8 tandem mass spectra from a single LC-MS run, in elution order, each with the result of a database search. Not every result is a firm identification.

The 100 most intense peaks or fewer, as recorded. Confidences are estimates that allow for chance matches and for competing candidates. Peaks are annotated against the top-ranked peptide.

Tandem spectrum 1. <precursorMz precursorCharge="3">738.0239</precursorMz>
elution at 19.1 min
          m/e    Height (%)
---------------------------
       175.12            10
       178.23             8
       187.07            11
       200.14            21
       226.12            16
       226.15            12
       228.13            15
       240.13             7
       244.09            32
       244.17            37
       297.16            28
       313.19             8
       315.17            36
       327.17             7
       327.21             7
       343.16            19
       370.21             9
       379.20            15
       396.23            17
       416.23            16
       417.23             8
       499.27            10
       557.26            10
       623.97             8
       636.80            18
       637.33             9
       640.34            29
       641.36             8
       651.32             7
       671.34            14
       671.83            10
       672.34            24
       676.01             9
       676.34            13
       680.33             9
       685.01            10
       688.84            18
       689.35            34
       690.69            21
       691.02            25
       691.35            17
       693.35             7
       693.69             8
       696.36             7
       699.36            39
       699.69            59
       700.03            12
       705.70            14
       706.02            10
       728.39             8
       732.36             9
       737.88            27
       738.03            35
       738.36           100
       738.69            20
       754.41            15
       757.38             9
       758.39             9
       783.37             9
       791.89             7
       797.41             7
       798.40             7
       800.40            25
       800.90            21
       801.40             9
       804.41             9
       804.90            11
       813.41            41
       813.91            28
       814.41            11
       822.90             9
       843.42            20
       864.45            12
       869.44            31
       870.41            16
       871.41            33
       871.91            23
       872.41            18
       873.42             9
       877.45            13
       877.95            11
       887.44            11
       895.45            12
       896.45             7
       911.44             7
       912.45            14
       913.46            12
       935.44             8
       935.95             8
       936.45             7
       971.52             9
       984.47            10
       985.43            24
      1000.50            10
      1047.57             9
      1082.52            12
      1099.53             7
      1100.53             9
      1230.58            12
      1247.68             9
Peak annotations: y2 +PK 244.17; y7 783.37; y8 +S 870.41; y9 +N(+0.98) 985.43; y10²⁺ +K 557.26; y16²⁺ 871.41; y17²⁺ +K 935.44; b2 +AD 187.07; b3 +G 244.09; b4 +V 343.16; b7 +KPQ 696.36; b8 +T 797.41; b11 +NST 1099.53; b13²⁺ +KN(+0.98) 671.83; y2-H2O 226.15; y3-H2O 313.19; y9-H3PO4 887.44; b11-NH3 1082.52; b19-H3PO4²⁺ 935.95; a4 315.17; prec-NH3³⁺ 732.36; prec³⁺ 738.03; internal PQT 327.17; y16²⁺ 13C 871.91; y16²⁺ 13C2 872.41; b19-H3PO4²⁺ 13C 936.45
ID: ADGVKPQTNSTKN(+0.98)SS(+79.97)AITSPK
Posterior probability: 0.65
Competing matches: none of these (0.35)

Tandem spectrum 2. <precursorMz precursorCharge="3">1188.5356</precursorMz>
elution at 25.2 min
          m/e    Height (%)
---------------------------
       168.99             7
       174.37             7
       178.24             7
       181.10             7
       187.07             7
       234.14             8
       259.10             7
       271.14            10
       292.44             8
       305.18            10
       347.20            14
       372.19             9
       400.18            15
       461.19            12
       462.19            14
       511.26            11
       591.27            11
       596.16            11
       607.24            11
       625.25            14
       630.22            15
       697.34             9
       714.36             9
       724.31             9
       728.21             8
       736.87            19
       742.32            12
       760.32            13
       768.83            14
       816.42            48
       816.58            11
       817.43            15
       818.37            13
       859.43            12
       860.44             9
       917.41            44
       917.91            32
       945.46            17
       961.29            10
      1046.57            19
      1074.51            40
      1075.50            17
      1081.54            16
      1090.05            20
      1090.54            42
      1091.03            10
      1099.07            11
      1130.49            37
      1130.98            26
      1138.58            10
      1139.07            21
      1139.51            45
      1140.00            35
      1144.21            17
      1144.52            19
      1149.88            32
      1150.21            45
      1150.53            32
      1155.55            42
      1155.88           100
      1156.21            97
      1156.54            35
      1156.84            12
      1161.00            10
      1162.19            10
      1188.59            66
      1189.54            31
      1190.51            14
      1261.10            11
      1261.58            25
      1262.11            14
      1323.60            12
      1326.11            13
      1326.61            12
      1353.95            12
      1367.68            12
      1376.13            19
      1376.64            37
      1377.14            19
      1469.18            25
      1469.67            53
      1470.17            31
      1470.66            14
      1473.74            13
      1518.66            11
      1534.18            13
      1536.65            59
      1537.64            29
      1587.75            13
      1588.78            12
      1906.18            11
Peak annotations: y2 +SK 234.14; y3 +A 305.18; y8 859.43; y13²⁺ 736.87; y14 +D 1587.75; b3 +VGN 271.14; b4 +E 400.18; b6 +KW 714.36; y24-H3PO4²⁺ 1261.10; y26-H3PO4²⁺ 1376.13; y27-H3PO4²⁺ 1469.18; b5-NH3 511.26; b6-NH3 697.34; a4 372.19; prec-H3PO4³⁺ 1155.55; y8 13C 860.44; prec-H3PO4³⁺ 13C 1155.88; prec-H3PO4³⁺ 13C2 1156.21; prec-H3PO4³⁺ 13C3 1156.54; y26-H3PO4²⁺ 13C 1376.64; y26-H3PO4²⁺ 13C2 1377.14; y27-H3PO4²⁺ 13C 1469.67; y27-H3PO4²⁺ 13C2 1470.17; y27-H3PO4²⁺ 13C3 1470.66
ID: VGNEKWTEGGGHS(+79.97)REGVDDQESLRPSNQQASK at M+1
Posterior probability: 0.40
Competing matches: VGNEKWT(+79.97)EGGGHSREGVDDQ(+0.98)ESLRPSNQQASK (0.25); VGNEKWT(+79.97)EGGGHSREGVDDQESLRPSNQQASK at M+1 (0.20); none of these (0.15)

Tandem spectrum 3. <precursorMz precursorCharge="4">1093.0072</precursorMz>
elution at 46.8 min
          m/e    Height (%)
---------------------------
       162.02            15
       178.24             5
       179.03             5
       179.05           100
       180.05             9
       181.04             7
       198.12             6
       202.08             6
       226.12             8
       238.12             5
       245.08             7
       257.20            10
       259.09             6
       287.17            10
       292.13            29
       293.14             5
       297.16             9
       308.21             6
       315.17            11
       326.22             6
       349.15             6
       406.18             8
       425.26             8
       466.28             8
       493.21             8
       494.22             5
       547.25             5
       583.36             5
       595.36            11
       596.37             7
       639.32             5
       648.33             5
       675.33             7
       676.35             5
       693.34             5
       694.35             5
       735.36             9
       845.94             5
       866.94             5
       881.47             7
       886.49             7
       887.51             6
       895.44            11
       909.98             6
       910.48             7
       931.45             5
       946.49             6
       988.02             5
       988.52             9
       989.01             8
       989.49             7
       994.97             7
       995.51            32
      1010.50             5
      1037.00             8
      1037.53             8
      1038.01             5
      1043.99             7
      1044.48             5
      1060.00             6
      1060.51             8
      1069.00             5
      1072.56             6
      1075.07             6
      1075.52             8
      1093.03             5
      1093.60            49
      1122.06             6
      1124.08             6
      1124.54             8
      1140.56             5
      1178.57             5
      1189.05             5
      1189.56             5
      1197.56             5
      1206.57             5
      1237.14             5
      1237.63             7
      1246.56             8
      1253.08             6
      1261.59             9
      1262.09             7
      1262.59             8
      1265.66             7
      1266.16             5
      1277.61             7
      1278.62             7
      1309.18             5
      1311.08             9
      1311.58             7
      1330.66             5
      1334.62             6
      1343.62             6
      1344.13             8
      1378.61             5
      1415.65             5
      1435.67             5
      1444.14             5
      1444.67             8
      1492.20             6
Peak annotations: y6 676.35; y8 +PL 886.49; b5 648.33; b6 +S 735.36; b9²⁺ +PC(+57.02)T 547.25; b10 +L 1206.57; b11 +A 1277.61; b11²⁺ 639.32; y2-H2O 257.20; y11-NH3 1261.59; y16-H3PO4²⁺ 909.98; y16-H3PO4²⁺ 13C 910.48; y11-NH3 13C 1262.59; b11 13C 1278.62
ID: QRPHESPC(+57.02)TLAC(+57.02)DTSGPEVSQIPC(+57.02)RPQPQS(+79.97)PLGSQEKK at M+2
Posterior probability: 0.35
Competing matches: none of these (0.65)

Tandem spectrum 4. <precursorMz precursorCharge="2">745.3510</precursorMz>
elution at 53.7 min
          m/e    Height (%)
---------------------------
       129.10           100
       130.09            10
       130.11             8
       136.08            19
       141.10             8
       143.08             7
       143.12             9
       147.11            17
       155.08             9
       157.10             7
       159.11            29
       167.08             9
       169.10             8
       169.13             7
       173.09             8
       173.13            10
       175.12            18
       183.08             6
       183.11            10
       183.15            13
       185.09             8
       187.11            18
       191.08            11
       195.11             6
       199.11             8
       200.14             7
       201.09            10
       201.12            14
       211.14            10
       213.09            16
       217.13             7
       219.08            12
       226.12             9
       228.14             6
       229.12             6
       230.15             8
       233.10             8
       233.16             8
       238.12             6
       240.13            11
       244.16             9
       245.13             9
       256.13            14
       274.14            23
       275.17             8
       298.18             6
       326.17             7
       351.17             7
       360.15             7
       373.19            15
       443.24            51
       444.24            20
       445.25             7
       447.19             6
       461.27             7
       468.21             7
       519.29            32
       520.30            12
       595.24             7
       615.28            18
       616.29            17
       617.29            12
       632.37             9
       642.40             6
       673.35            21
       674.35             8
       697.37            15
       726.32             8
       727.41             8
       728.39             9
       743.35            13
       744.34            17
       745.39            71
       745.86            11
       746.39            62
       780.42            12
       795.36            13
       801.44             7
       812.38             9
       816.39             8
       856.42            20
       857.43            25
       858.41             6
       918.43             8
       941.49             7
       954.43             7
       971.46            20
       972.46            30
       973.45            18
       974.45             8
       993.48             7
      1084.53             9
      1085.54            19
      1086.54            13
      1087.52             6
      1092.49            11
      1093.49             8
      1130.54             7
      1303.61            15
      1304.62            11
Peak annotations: -
ID: unknown

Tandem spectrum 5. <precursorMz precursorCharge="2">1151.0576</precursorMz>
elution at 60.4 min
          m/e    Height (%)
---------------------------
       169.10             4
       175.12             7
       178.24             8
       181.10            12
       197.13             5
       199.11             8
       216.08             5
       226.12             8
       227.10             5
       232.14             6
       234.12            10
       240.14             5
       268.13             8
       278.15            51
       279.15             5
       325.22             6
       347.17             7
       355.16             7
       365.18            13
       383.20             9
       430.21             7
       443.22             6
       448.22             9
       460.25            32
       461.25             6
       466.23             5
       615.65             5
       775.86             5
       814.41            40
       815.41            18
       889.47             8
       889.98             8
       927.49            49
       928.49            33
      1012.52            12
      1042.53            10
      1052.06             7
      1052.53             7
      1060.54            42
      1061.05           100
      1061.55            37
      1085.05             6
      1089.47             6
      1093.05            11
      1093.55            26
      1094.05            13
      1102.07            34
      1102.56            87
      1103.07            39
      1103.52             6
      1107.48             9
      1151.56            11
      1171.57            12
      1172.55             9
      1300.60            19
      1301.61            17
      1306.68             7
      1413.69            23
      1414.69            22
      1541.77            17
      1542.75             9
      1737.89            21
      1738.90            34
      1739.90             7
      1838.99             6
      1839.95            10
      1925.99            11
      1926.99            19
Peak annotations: y1 +R 175.12; y4 +PTS 460.25; y7 +PQE 814.41; y8 +L 927.49; y9 +D 1042.53; y10 +E 1171.57; y11 +E 1300.60; y12 +L 1413.69; y13 +K 1541.77; y15 +PV 1737.89; y16 +T 1838.99; y17 +S 1925.99; y19²⁺ +PP 1060.54; y4-NH3 443.22; y19-NH3²⁺ 1052.06; b2-H3PO4 181.10; b3-H3PO4 278.15; b4-H3PO4 365.18; b5-H3PO4 466.23; prec-H3PO4²⁺ 1102.07; internal PV 197.13; internal TP 199.11; internal PQ 226.12; internal EP 227.10; internal PVK 325.22; internal PQE 355.16; internal PPST 383.20; b3-H3PO4 13C 279.15; y4 13C 461.25; y7 13C 815.41; y8 13C 928.49; y19²⁺ 13C 1061.05; y19²⁺ 13C2 1061.55; y11 13C 1301.61; y12 13C 1414.69; y15 13C 1738.90; y15 13C2 1739.90; y17 13C 1926.99
ID: T(+79.97)PPSTPVKLEEDLPQEPTSR
Posterior probability: 0.60
Competing matches: TPPST(+79.97)PVKLEEDLPQEPTSR (0.25); TPPS(+79.97)TPVKLEEDLPQEPTSR (0.10)
The peaks do not settle the modification site.

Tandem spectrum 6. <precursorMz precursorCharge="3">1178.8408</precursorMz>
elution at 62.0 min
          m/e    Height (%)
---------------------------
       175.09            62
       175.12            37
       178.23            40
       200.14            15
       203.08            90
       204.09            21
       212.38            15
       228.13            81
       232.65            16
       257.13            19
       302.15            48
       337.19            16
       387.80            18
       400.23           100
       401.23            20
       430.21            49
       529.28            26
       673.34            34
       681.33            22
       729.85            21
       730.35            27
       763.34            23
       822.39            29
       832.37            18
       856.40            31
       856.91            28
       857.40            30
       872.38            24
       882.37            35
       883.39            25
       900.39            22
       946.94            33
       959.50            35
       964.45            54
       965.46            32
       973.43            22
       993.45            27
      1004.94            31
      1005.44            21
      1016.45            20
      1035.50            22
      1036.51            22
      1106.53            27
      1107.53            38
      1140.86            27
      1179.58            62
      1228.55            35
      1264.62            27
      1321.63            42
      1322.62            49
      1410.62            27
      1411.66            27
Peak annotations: y1 +R 175.12; y3 +PQ 400.23; b2 +AM 203.08; b3 +V 302.15; b4 +Q 430.21; b5 +V 529.28; b11 1228.55; b27²⁺ 1410.62; y6-H3PO4 673.34; y7-NH3 882.37; y8-H3PO4 964.45; y9-H3PO4 1035.50; y10-H3PO4 1106.53; y12-H3PO4 1264.62; y13-H3PO4 1321.63; y14-H3PO4²⁺ 729.85; a2 175.09; internal VQ-CO 200.14; internal VQ 228.13; b2 13C 204.09; y3 13C 401.23; y14-H3PO4²⁺ 13C 730.35; y8-H3PO4 13C 965.46; y9-H3PO4 13C 1036.51
ID: AMVQVSDQTMHSIPTS(+79.97)PSHGSAAAYQGFS(+79.97)PQR at M+1
Posterior probability: 0.40
Competing matches: AMVQVSDQTMHS(+79.97)IPTSPSHGSAAAYQGFS(+79.97)PQR at M+1 (0.15); AMVQVSDQTMHSIPTSPS(+79.97)HGSAAAYQGFS(+79.97)PQR at M+1 (0.15); AMVQVSDQTMHSIPT(+79.97)SPSHGSAAAYQGFS(+79.97)PQR at M+1 (0.10); none of these (0.20)
The peaks do not settle the modification site.

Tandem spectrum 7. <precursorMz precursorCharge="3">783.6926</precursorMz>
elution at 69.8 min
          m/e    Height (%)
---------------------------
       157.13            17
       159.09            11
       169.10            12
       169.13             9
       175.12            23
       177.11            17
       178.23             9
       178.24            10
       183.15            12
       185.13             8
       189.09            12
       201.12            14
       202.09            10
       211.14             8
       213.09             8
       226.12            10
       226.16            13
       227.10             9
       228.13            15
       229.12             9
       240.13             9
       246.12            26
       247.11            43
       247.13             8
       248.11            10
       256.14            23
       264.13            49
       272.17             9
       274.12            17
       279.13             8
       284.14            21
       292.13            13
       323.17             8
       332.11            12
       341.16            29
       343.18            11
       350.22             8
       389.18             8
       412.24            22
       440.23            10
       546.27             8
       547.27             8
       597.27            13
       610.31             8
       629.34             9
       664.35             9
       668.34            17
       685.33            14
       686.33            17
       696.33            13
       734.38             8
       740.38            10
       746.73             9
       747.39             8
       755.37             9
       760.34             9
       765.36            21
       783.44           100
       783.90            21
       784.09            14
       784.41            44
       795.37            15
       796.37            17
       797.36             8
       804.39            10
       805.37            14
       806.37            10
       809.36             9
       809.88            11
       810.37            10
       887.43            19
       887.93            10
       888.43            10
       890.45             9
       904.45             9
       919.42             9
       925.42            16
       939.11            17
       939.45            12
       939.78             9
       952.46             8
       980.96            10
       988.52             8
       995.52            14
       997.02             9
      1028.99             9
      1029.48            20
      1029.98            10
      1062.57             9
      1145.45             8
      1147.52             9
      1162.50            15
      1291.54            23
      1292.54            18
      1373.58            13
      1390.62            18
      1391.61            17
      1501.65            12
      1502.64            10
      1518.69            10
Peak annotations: y6 805.37; y7 +N 919.42; y9 +NE 1162.50; y10 +E 1291.54; y11 +V 1390.62; y12 +Q 1518.69; y13²⁺ +V 809.36; y15²⁺ +GV 887.43; y17²⁺ +PW 1028.99; b2 +QY 292.13; b3 +P 389.18; y4-NH3²⁺ 246.12; y9-NH3 1145.45; y11-NH3 1373.58; y12-NH3 1501.65; b2-H2O 274.12; a2 264.13; internal PWG 341.16; internal WGV 343.18; internal PWGV 440.23; imm. W 159.09; y6 13C 806.37; y15²⁺ 13C 887.93; y15²⁺ 13C2 888.43; y17²⁺ 13C 1029.48; y17²⁺ 13C2 1029.98; y10 13C 1292.54; y11 13C 1391.61; y12-NH3 13C 1502.64
ID: QYPWGVVQVENENHC(+57.02)DFVK at M+1
Posterior probability: 0.40
Competing matches: QYPWGVVQ(+0.98)VENENHC(+57.02)DFVK (0.40); none of these (0.20)
A deamidated peptide is hard to tell from a heavier isotope of the unmodified one.

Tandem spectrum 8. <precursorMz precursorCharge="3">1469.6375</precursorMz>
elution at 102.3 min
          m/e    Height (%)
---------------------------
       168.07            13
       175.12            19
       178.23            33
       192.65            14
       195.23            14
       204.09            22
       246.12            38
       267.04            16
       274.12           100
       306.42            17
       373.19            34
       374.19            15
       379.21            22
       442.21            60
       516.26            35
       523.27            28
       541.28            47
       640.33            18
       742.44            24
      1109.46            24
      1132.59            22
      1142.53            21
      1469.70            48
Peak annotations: y1 +R 175.12; y3 +FG 379.21; y4 +H 516.26; y6 +LL 742.44; y9 +FQD 1132.59; b2 +SW 274.12; b3 +V 373.19; b4-H2O 442.21; b5-H2O 541.28; b6-H2O 640.33; a2 246.12; b3 13C 374.19
ID: SWVSVVAFDPYTTSVEES(+79.97)DPMEFSGSDEDFQDLLHFGR at M+1
Posterior probability: 0.15
Competing matches: SWVSVVAFDPYTTS(+79.97)VEESDPMEFSGSDEDFQDLLHFGR at M+1 (0.10); SWVSVVAFDPYTTSVEESDPMEFSGS(+79.97)DEDFQDLLHFGR at M+1 (0.10); SWVSVVAFDPYTTSVEESDPMEFS(+79.97)GSDEDFQDLLHFGR at M+1 (0.05); none of these (0.60)
The peaks do not settle the modification site.

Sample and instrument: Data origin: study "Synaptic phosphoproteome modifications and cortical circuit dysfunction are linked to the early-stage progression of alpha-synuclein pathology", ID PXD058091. Sample: Mus musculus. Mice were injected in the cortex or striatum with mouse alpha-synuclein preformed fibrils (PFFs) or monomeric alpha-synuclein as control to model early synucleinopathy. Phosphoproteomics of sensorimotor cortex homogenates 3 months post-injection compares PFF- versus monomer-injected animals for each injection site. Recorded for this sample: strain: C57; material: sensorimotor cortex homogenate; treatment: monomeric alpha-synuclein (control); time: 3 months post-injection; extract: phosphopeptide enrichment (PolyMAC). The proteins had been digested by trypsin. Tandem mass spectra were obtained on Orbitrap Fusion Lumos by means of HCD fragmentation.